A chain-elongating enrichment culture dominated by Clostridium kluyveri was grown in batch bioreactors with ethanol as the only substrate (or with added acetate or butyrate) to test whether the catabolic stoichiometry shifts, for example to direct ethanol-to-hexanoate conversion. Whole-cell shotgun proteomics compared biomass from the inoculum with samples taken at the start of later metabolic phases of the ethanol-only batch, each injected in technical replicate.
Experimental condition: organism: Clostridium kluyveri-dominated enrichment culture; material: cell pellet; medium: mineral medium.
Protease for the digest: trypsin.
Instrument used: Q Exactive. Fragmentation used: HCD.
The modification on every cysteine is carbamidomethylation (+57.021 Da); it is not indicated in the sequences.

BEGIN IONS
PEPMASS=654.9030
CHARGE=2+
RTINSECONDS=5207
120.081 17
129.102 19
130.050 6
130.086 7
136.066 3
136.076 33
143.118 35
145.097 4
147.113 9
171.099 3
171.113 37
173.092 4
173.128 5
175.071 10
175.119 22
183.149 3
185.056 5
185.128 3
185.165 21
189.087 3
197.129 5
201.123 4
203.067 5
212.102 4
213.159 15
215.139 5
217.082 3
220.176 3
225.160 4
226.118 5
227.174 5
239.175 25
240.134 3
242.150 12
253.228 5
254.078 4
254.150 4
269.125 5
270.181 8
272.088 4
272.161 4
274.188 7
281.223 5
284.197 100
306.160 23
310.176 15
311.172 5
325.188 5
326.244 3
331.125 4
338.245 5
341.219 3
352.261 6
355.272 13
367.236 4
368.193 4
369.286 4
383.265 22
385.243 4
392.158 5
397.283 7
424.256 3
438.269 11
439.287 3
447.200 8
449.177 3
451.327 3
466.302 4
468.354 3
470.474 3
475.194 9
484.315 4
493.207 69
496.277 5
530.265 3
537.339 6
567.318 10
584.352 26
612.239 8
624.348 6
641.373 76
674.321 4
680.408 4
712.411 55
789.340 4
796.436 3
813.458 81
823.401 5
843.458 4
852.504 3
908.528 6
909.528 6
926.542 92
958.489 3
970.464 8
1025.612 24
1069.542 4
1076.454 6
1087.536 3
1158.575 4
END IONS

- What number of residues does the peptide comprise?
  Peptide length = 13 residues.

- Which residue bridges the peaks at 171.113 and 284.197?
  The gap equals 113.084 and corresponds to leucine or isoleucine (L/I), which has a residue mass of 113.084.

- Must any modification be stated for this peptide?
  No, none to report.

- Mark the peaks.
  m/z 175.119: y_1 +R
m/z 274.188: y_2 +V
m/z 584.352: y_5 +PNV
m/z 641.373: y_6 +G
m/z 712.411: y_7 +A
m/z 813.458: y_8 +T
m/z 926.542: y_9 +L
m/z 1025.612: y_10 +V
m/z 171.113: b_2 +GL
m/z 284.197: b_3 +L
m/z 383.265: b_4 +V
m/z 624.348: y_6-NH3
m/z 796.436: y_8-NH3
m/z 908.528: y_9-H2O
m/z 143.118: a_2
m/z 355.272: a_4
m/z 145.097: internal TA-CO
m/z 173.092: internal TA
m/z 185.165: internal LV-CO
m/z 197.129: internal LT-H2O
m/z 212.102: internal PN
m/z 213.159: internal LV
m/z 215.139: internal LT
m/z 226.118: internal AGP
m/z 227.174: internal LL
m/z 269.125: internal GPN
m/z 311.172: internal PNV
m/z 326.244: internal LLV
m/z 368.193: internal GPNV
m/z 385.243: internal VLTA
m/z 909.528: y_9-H2O M+1

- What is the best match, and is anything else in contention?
  GLLVLTAGPNVVR
Match confidence: 99%

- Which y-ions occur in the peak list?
  y1, y2, y5, y6, y7, y8, y9 and y10.

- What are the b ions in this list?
  b2, b3 and b4.

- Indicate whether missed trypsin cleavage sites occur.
  No site was missed.